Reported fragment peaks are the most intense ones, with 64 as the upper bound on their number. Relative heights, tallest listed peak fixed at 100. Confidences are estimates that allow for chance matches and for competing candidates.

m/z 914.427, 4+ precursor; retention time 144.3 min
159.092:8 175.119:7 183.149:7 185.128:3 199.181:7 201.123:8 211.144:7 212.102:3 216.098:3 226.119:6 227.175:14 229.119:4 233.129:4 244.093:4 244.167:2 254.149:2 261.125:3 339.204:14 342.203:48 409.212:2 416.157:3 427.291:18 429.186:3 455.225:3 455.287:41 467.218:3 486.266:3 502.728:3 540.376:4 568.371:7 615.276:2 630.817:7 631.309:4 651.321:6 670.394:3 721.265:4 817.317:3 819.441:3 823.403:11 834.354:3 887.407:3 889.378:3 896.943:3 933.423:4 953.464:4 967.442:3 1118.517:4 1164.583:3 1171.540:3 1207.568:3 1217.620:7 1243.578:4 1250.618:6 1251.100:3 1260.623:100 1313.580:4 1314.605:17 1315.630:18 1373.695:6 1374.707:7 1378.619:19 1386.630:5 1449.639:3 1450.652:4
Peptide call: AM(ox)DNC(cam)IIVAATASDSAPLQFLAPYTGAAM(ox)GEYFR
Confidence in the match: toss-up, 60%
Neutral mass: 3653.679 Da
Fragment ions: 175.119 -> y1 | 721.265 -> b6 | 817.317 -> b7-NH3 | 834.354 -> b7 | 889.378 -> y7 | 933.423 -> b8 | 967.442 -> y17-NH3^2 | 1378.619 -> y12 | 1449.639 -> b14 | 1450.652 -> b14 isotope

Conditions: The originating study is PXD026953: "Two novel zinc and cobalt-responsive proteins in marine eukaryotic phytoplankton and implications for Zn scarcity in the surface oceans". Log-phase biomass pooled from duplicate cultures; SDS/HEPES lysis, DTT/iodoacetamide, magnetic bead (SP3-like) cleanup, overnight trypsin digestion; reverse-phase LC-MS/MS on a Q Exactive, technical triplicate injections, spectral counting. Experimental condition: organism: Thalassiosira pseudonana; strain: CCMP1335; material: whole cells; treatment: cobalt added (no zinc); time: log phase; medium: EDTA-buffered trace metal seawater medium. Proteins were proteolysed with trypsin. Instrument: Q Exactive.